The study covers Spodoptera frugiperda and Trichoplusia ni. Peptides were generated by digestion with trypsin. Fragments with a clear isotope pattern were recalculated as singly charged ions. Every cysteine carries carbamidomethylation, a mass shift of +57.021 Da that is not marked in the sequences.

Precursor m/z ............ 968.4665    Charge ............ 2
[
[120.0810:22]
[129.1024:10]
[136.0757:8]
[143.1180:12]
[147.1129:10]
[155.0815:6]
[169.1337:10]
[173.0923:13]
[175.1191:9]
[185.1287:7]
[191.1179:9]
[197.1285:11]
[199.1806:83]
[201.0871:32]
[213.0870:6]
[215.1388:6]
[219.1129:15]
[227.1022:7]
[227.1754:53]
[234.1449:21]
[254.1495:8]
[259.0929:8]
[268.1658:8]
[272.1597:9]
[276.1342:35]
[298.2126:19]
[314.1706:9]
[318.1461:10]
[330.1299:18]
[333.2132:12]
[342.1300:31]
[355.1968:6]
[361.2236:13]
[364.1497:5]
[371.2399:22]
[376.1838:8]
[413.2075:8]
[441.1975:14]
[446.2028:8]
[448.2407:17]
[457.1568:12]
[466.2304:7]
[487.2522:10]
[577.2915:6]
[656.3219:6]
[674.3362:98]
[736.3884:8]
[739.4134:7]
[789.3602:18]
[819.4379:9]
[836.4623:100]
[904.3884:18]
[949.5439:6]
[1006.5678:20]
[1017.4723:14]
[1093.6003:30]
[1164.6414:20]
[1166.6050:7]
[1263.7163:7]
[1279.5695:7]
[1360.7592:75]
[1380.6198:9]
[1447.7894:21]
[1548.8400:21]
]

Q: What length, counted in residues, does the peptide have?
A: Length: 17 residues.

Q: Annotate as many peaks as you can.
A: 147.1129 y1, 234.1449 y2, 333.2132 y3, 448.2407 y4, 674.3362 y6, 789.3602 y7, 904.3884 y8, 1017.4723 y9, 1279.5695 y11, 1380.6198 y12, 227.1754 b2, 298.2126 b3, 129.1024 y1-H2O, 656.3219 y6-H2O, 199.1806 a2, 314.1706 int(IAE), 330.1299 int(AEE), 342.1300 int(DPE), 364.1497 int(TDF), 376.1838 int(DFL), 441.1975 int(LDDP), 457.1568 int(DDPE), 120.0810 Imm-F

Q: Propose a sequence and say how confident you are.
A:
1) LIAEETDFLDDPEDVSK - 0.90

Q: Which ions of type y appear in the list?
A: y1, y2, y3, y4, y6, y7, y8, y9, y11 and y12.